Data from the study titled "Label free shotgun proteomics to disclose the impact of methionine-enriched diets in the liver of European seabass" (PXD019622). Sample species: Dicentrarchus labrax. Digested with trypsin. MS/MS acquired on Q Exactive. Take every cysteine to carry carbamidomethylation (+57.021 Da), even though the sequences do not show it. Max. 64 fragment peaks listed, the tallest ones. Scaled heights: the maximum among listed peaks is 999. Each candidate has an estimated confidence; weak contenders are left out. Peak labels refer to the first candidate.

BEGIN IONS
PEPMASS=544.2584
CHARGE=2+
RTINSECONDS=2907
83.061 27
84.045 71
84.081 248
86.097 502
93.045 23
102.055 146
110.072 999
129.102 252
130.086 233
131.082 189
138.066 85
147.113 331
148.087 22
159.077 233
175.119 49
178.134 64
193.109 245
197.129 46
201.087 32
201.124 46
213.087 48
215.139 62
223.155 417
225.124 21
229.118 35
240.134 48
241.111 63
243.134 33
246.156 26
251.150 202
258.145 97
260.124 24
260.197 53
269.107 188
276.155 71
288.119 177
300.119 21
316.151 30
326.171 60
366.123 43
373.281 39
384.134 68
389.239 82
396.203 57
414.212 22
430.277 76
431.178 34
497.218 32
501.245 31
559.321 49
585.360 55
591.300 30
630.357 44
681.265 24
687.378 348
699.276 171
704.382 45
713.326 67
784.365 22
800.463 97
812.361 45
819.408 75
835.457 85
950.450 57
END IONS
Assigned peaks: y1 (147.11), y2 (276.16), y3 (389.24), y5 (591.30), y6 (704.38), y7 (819.41), y8 (950.45), b2 (269.11), b3 (384.13), b4 (497.22), b6 (699.28), b7 (812.36), y1-H2O (129.10), y1-NH3 (130.09), y2-H2O (258.15), b3-H2O (366.12), b6-H2O (681.27), a2 (241.11), a7 (784.37), int(LS) (201.12), int(LE-CO) (215.14), int(LE-H2O) (225.12), int(DL) (229.12), int(LE) (243.13), int(DLS) (316.15), int(DLSD) (431.18), imm(E-H2O) (84.05), imm(K-NH3) (84.08), imm(L/I) (86.10), imm(E) (102.06), imm(H) (110.07)
ID: HMDLSDLEK
Match probability: 99%
Alternatives: none in contention
Bond coverage: 7 of 8
Likely interfering peptide: SAEIGAEALAR, 2+, precursor 544.29. Ions: b2 (159.08), y1 (175.12), y2 (246.16), b3 (288.12), y4 (430.28), y5 (559.32), y6 (630.36), y7 (687.38), y8 (800.46)